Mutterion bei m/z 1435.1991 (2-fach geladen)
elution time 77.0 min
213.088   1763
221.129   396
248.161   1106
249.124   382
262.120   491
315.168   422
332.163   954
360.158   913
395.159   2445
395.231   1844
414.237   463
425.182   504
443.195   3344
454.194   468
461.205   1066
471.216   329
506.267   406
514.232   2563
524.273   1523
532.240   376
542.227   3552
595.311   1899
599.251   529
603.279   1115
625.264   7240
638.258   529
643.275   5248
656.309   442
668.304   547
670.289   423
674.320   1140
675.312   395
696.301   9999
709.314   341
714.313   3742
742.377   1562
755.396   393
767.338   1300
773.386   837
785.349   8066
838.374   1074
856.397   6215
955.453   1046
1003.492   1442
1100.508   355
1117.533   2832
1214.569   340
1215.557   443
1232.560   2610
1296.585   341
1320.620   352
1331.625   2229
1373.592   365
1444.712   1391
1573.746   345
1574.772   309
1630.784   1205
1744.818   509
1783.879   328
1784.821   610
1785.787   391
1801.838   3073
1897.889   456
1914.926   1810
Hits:
  [Gln->pyro-Glu]-QAPDFTAAAVLGNGEIVDNFNFAEFTK 99%
Mods: cyclisation to pyroglutamate on the N-terminus
Elemental formula: C131H189N31O42
Error: +8.0 ppm
Observed mass: 2868.384 Da
Residues the ladder does not order: Q1-D4, F20-N21, T26-K27
Fragment assignments: int. PD at 213.088, int. FT-CO at 221.129, y2 at 248.161, int. FT at 249.124, b3-H2O at 262.120, int. TAAA at 315.168, int. PDF at 360.158, b4 at 395.159, y3 at 395.231, int. PDFT at 461.205, y4-H2O at 506.267, a5 at 514.232, y4 at 524.273, int. PDFTA at 532.240, b5 at 542.227, y5 at 595.311, int. PDFTAA at 603.279, b6-H2O at 625.264, b6 at 643.275, b7-H2O at 696.301, b7 at 714.313, y6 at 742.377, b8-H2O at 767.338, b8 at 785.349, b9-H2O at 838.374, b9 at 856.397, b10 at 955.453, y8 at 1003.492, y9-NH3 at 1100.508, y9 at 1117.533, y10 at 1232.560, y11 at 1331.625, y12 at 1444.712, y13 at 1573.746, y14 at 1630.784, y15 at 1744.818, y16-NH3 at 1784.821, y16 at 1801.838, y17-NH3 at 1897.889, y17 at 1914.926

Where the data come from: Sample conditions: organism: Diploria labyrinthiformis; material: coral nubbin (tissue with skeleton). The digesting enzyme was trypsin. The data come from Orbitrap Fusion Lumos.